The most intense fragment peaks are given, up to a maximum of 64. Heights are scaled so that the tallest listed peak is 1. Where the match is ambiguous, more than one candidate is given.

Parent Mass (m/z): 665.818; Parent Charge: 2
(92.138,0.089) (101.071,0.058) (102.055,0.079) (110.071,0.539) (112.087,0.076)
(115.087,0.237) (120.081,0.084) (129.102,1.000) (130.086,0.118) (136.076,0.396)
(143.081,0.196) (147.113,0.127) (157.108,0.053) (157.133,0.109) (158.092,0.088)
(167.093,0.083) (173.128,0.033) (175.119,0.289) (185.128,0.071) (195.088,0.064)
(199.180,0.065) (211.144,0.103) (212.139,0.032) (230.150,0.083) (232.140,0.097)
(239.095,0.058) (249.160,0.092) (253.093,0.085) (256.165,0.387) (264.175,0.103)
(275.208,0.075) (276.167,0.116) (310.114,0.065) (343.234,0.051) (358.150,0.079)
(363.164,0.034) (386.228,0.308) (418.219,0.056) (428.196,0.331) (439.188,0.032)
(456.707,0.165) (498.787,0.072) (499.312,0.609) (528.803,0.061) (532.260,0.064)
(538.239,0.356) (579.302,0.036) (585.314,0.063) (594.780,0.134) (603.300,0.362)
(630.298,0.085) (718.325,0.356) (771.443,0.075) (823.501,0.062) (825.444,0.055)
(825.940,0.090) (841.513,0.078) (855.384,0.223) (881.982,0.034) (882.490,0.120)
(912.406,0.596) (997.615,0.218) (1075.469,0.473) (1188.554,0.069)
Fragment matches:
mz,ion
110.07,H immonium
112.09,R-NH3 immonium
115.09,a2+
136.08,Y immonium
143.08,b2+
157.11,y1-H2O+
157.13,internal AI-CO
158.09,y1-NH3+
167.09,internal GH-CO
175.12,y1+
185.13,internal AI
195.09,internal GH
232.14,y2+
253.09,internal HD
256.17,b3+
310.11,internal GHD
358.15,internal YGH
418.22,y3+
428.20,y7++
456.71,y8++
532.26,y4+
538.24,y9++
594.78,y10++
603.30,y5+
630.30,y11++
718.33,y6+
855.38,y7+
912.41,y8+
1075.47,y9+
1188.55,y10+
Ranked matches:
1) AAIYGHDANWGR (0.99)
Elemental formula: C59H83N19O17; From protein: Arginine biosynthesis bifunctional protein ArgJ (argJ, C7GEI1); Position in protein: 328-339; Order taken from the database: none

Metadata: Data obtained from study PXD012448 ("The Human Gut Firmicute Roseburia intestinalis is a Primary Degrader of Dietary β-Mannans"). Biological source: Roseburia intestinalis L1-82. Conditions of this sample: strain: L1-82; genome: PRJNA30005; medium: YCFA with 0.5% acetylated galactoglucomannan; time: mid-exponential phase. Digestion of the proteins employed trypsin. Acquisition: HCD on Q Exactive.